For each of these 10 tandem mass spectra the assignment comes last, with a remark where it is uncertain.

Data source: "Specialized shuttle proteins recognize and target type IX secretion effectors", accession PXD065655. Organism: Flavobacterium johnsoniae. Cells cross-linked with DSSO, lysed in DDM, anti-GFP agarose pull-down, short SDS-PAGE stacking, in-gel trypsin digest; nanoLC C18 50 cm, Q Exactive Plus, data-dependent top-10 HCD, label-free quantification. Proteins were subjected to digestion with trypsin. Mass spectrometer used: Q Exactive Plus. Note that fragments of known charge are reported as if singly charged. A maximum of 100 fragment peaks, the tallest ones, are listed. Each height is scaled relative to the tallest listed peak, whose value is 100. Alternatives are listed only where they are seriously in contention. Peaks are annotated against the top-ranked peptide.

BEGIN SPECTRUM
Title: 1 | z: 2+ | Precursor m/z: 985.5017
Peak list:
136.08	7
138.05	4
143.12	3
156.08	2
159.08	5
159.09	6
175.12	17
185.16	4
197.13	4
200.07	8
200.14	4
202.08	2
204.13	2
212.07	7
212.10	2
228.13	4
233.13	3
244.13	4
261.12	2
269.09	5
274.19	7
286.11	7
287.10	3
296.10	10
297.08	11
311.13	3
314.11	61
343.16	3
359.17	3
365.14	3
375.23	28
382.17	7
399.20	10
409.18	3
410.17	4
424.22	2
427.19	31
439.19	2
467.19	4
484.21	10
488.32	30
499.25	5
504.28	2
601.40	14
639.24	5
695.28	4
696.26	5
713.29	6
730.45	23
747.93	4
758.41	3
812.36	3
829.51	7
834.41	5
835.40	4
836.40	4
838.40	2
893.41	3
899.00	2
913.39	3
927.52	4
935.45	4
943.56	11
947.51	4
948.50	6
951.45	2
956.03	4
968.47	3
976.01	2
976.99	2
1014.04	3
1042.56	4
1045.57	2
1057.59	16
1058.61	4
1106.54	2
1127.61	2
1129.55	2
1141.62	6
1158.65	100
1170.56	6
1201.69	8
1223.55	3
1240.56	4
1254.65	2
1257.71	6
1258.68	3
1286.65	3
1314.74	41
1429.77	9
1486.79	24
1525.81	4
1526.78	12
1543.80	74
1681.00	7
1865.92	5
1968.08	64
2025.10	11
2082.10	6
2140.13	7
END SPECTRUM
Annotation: 175.12 -> y1+, 274.19 -> y2+, 375.23 -> y3+, 488.32 -> y4+, 601.40 -> y5+, 730.45 -> y6+, 829.51 -> y7+, 943.56 -> y8+, 1057.59 -> y9+, 1158.65 -> y10+, 1257.71 -> y11+, 1314.74 -> y12+, 1429.77 -> y13+, 1486.79 -> y14+, 1543.80 -> y15+, 200.07 -> b2+, 314.11 -> b3+, 427.19 -> b4+, 484.21 -> b5+, 713.29 -> b8+, 812.36 -> b9+, 913.39 -> b10+, 1240.56 -> b13+, 1141.62 -> y10-NH3+, 1525.81 -> y15-H2O+, 1526.78 -> y15-NH3+, 296.10 -> b3-H2O+, 297.08 -> b3-NH3+, 409.18 -> b4-H2O+, 410.17 -> b4-NH3+, 467.19 -> b5-NH3+, 639.24 -> b7-NH3+, 695.28 -> b8-H2O+, 696.26 -> b8-NH3+, 286.11 -> a3+, 399.20 -> a4+, 976.99 -> p-NH3++, 200.14 -> NL-CO internal, 228.13 -> NL internal, 343.16 -> NVE internal
Candidate peptides: {"(+27.99)-GNNLGGDGVTNNVEILTVR": "less likely, 25%"}

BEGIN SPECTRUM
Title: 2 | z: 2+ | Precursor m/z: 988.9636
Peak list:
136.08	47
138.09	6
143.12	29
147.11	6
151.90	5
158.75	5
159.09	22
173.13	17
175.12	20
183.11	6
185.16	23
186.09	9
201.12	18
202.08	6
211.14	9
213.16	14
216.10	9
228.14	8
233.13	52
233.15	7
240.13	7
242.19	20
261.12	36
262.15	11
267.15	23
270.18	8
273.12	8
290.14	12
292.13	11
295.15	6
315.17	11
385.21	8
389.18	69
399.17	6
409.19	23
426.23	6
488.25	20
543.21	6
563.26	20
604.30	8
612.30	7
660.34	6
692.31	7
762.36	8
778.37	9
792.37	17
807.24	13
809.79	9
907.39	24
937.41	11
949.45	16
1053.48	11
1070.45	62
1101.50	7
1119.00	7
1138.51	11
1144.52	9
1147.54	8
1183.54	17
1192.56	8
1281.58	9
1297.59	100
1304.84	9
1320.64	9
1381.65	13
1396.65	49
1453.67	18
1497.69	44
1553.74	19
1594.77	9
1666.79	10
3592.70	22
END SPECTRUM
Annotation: 175.12 -> y1+, 290.14 -> y2+, 792.37 -> y6+, 907.39 -> y7+, 1070.45 -> y8+, 1183.54 -> y9+, 1297.59 -> y10+, 1396.65 -> y11+, 1497.69 -> y12+, 295.15 -> b2+, 409.19 -> b3+, 273.12 -> y2-NH3+, 563.26 -> b5-H2O+, 267.15 -> a2+, 173.13 -> TV-CO internal, 183.11 -> TV-H2O internal, 186.09 -> NA internal, 201.12 -> TV internal, 228.14 -> NL internal, 315.17 -> TVN internal, 389.18 -> TTW internal, 136.08 -> Y immonium, 159.09 -> W immonium
Candidate peptides: {"FFNATVNLYN(+0.98)TTWNDR": "almost certain, 98%"}
Mass error: +3.1 ppm

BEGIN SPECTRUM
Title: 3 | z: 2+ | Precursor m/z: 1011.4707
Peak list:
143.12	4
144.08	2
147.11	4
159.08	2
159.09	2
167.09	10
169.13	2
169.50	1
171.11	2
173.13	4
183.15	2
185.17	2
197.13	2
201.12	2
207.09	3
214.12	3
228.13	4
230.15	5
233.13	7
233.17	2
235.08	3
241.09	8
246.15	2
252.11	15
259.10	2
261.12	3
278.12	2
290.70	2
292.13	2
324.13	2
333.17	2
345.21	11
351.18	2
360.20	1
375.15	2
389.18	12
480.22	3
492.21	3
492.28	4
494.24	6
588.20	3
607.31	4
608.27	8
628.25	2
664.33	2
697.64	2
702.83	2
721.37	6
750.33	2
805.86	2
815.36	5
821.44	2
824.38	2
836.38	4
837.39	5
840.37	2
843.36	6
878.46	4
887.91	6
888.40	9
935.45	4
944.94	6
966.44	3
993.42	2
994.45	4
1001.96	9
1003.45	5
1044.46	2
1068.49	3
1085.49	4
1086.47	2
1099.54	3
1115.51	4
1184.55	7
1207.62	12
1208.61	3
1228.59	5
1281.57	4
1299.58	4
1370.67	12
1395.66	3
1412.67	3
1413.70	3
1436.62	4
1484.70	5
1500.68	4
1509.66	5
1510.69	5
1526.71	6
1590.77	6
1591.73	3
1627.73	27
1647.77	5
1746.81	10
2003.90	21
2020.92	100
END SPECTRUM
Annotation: 147.11 -> y1+, 345.21 -> y3+, 492.28 -> y4+, 607.31 -> y5+, 821.44 -> y7+, 1207.62 -> y10+, 1370.67 -> y11+, 1484.70 -> y12+, 1647.77 -> y13+, 159.08 -> b2+, 375.15 -> b4+, 230.15 -> y2-H2O+
Candidate peptides: {"TGTDYNYTE(+57.02)VTIDFPTK": "less likely, 25%", "TGTDYNYTEVTID(+57.02)FPTK": "less likely, 15%"}

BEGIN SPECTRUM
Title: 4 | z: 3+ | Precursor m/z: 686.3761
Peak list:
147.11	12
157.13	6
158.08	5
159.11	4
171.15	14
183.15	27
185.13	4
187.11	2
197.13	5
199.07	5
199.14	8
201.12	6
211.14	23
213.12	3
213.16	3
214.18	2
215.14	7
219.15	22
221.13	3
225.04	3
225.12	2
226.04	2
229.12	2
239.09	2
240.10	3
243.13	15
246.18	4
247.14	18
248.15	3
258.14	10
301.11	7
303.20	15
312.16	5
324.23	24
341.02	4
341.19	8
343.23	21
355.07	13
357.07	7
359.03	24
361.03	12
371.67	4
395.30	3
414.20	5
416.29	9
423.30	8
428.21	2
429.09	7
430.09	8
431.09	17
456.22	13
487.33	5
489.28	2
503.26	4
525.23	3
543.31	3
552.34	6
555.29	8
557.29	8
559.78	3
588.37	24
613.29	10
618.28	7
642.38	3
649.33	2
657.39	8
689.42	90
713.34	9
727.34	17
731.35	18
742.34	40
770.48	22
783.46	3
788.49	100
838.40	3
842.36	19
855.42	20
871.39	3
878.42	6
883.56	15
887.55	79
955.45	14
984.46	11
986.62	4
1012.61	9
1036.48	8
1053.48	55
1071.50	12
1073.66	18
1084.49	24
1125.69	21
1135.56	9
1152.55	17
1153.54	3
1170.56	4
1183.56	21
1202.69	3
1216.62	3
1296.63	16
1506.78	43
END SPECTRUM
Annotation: 147.11 -> y1+, 246.18 -> y2+, 303.20 -> y3+, 416.29 -> y4+, 487.33 -> y5+, 588.37 -> y6+, 689.42 -> y7+, 788.49 -> y8+, 887.55 -> y9+, 986.62 -> y10+, 1073.66 -> y11+, 1202.69 -> y12+, 185.13 -> b2+, 414.20 -> b4+, 613.29 -> b6+, 742.34 -> b7+, 855.42 -> b8+, 984.46 -> b9+, 1071.50 -> b10+, 1170.56 -> b11+, 770.48 -> y8-H2O+, 838.40 -> b8-NH3+, 1053.48 -> b10-H2O+, 1152.55 -> b11-H2O+, 1153.54 -> b11-NH3+, 157.13 -> a2+, 159.11 -> SV-CO internal, 171.15 -> VV-CO internal, 187.11 -> SV internal, 199.14 -> VV internal, 201.12 -> VT internal, 215.14 -> EL-CO internal, 225.12 -> EL-H2O internal, 243.13 -> EL internal, 301.11 -> AGD(+57.02) internal
Candidate peptides: {"LAGD(+57.02)AQELESVVVTTALGVK": "more likely than not, 65%"}

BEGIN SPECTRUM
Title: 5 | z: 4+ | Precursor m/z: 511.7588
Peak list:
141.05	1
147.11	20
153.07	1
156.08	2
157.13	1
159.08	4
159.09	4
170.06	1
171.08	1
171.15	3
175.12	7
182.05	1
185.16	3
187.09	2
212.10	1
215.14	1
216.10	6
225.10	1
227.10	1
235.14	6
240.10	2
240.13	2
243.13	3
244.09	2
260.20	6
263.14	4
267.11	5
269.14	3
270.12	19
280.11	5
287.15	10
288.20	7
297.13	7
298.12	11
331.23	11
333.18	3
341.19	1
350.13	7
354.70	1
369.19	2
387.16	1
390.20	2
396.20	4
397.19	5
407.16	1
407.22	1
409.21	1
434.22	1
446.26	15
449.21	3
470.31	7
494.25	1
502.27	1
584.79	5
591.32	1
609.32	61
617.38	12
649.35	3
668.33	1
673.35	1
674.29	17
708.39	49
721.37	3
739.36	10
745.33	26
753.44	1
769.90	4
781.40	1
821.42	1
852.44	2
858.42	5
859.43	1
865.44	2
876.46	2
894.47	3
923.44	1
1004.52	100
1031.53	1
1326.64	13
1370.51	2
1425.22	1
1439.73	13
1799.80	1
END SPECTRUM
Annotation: 147.11 -> y1+, 333.18 -> y2+, 446.26 -> y3+, 1031.53 -> y8+, 584.79 -> y9++, 390.20 -> y9+++, 1326.64 -> y11+, 1439.73 -> y12+, 769.90 -> y13++, 244.09 -> b2+, 407.16 -> b3+, 876.46 -> b8+, 859.43 -> b8-NH3+, 216.10 -> a2+
Candidate peptides: {"NEYVVLSAHYDHIGIE(+57.02)K": "about even, 50%", "NEYVVLSAHYDH(+57.02)IGIEK": "less likely, 20%", "NEYVVLSAHYD(+57.02)HIGIEK": "less likely, 5%"}

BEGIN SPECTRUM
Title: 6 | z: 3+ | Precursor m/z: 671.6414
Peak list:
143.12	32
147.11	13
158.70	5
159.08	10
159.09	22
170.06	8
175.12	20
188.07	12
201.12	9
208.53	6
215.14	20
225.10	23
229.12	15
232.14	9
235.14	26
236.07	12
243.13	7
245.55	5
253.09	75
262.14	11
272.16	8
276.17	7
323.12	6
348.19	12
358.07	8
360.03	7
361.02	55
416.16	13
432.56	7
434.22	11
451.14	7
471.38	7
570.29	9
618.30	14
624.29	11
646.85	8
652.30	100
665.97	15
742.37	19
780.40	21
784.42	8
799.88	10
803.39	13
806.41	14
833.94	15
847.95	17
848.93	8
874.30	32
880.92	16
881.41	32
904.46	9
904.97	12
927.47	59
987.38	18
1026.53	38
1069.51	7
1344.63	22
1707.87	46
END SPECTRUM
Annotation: 175.12 -> y1+, 232.14 -> y2+, 652.30 -> y6+, 780.40 -> y7+, 927.47 -> y8+, 1026.53 -> y9+, 742.37 -> y13++, 880.92 -> y15++, 253.09 -> b2+, 416.16 -> b3+, 874.30 -> b7+, 987.38 -> b8+, 225.10 -> a2+, 665.97 -> p-NH3+++, 201.12 -> DI-CO internal, 229.12 -> DI internal, 276.17 -> FK internal
Candidate peptides: {"DHYNNN(+0.98)DIVFKGFSEGR": "about even, 45%", "DHYNN(+0.98)NDIVFKGFSEGR": "about even, 40%", "DHYN(+0.98)NNDIVFKGFSEGR": "less likely, 10%"}
Source protein: Conserved repeat domain protein (Fjoh_3952, A5FCV7) | Residues: 3137-3153

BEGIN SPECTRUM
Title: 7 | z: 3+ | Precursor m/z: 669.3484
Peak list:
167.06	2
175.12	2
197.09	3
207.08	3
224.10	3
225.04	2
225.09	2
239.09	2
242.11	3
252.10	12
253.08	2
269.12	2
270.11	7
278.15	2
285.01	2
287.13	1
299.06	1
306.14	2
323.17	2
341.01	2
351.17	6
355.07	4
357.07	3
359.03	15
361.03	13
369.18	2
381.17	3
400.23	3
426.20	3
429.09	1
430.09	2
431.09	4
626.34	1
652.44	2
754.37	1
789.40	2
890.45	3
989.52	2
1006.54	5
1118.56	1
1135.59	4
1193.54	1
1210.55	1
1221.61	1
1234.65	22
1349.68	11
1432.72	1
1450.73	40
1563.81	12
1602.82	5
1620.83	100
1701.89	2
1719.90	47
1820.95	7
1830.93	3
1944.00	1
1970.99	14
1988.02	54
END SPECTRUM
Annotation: nothing assigned
Candidate peptides: unassigned

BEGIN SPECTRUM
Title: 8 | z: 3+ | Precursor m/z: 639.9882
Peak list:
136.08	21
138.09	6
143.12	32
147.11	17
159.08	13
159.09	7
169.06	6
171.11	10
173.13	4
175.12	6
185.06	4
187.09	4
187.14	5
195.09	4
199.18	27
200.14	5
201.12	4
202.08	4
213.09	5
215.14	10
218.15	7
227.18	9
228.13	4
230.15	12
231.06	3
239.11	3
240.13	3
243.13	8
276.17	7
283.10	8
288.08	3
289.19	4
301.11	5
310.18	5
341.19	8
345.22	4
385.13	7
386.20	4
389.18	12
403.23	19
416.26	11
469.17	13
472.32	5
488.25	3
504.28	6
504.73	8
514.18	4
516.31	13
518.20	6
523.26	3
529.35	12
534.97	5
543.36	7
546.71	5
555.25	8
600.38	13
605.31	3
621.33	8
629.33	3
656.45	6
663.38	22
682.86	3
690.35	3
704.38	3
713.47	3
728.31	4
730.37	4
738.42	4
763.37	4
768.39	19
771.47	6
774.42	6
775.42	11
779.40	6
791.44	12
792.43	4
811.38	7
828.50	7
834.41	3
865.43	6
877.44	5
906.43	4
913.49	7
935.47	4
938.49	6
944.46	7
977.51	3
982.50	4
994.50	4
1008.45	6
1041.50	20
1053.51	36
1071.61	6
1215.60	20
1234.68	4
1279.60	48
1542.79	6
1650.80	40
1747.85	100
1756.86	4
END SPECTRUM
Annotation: nothing assigned
Candidate peptides: none found

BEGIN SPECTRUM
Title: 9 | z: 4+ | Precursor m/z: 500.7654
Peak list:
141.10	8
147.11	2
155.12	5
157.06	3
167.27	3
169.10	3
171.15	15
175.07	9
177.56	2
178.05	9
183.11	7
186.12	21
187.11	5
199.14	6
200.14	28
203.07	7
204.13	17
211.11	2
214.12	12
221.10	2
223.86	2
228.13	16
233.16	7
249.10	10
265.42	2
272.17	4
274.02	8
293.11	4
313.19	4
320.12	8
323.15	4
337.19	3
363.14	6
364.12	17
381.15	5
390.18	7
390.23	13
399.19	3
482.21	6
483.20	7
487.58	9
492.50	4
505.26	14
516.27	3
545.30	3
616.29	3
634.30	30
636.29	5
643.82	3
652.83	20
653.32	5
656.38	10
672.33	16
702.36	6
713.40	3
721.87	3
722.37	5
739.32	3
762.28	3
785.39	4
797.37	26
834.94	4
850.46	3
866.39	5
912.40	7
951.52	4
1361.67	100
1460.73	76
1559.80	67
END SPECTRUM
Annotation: 272.17 -> y2+, 656.38 -> y5+, 713.40 -> y6+, 850.46 -> y7+, 951.52 -> y8+, 652.83 -> y11++, 1361.67 -> y12+, 1460.73 -> y13+, 487.58 -> y13+++, 1559.80 -> y14+, 228.13 -> b2+, 643.82 -> y11-H2O++, 672.33 -> y12-H2O++, 721.87 -> y13-H2O++, 722.37 -> y13-NH3++, 211.11 -> b2-NH3+, 200.14 -> a2+, 171.15 -> VV-CO internal, 186.12 -> NV-CO internal, 199.14 -> VV internal, 214.12 -> NV internal, 313.19 -> NVV internal
Candidate peptides: {"NLNVVVGSEHTHGAQK(+57.02)PR": "about even, 40%", "NLNVVVGSEHTH(+57.02)GAQKPR": "less likely, 30%"}

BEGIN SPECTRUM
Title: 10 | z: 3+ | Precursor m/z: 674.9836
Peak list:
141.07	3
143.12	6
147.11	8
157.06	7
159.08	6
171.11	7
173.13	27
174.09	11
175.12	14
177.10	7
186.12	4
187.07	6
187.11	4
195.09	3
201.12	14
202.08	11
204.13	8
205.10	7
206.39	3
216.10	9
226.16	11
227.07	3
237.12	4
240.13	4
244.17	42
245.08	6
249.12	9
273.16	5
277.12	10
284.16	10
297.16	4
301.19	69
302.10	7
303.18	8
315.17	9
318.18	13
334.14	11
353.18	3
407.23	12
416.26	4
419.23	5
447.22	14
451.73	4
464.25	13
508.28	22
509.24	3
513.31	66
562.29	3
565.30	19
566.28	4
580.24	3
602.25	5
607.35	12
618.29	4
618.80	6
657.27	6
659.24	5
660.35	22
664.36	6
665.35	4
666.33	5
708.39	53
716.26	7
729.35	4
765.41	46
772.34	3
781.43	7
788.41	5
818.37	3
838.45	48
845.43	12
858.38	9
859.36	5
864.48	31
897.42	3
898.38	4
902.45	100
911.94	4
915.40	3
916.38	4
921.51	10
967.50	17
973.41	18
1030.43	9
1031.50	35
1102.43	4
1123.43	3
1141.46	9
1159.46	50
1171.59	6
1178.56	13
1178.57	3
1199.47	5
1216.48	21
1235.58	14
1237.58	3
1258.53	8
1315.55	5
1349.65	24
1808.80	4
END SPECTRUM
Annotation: 204.13 -> y1+, 301.19 -> y2+, 464.25 -> y3+, 565.30 -> y4+, 664.36 -> y5+, 765.41 -> y6+, 864.48 -> y7+, 921.51 -> y8+, 729.35 -> y12++, 202.08 -> b2+, 315.17 -> b3+, 509.24 -> b5+, 858.38 -> b8+, 973.41 -> b9+, 1159.46 -> b11+, 580.24 -> b11++, 1258.53 -> b12+, 186.12 -> y1-H2O+, 187.11 -> y1-NH3+, 284.16 -> y2-NH3+, 447.22 -> y3-NH3+, 297.16 -> b3-H2O+, 1141.46 -> b11-H2O+, 174.09 -> a2+, 302.10 -> DEG internal
Candidate peptides: {"NSIGHGYEDEGVTVTYPK(+57.02)": "more likely than not, 65%"}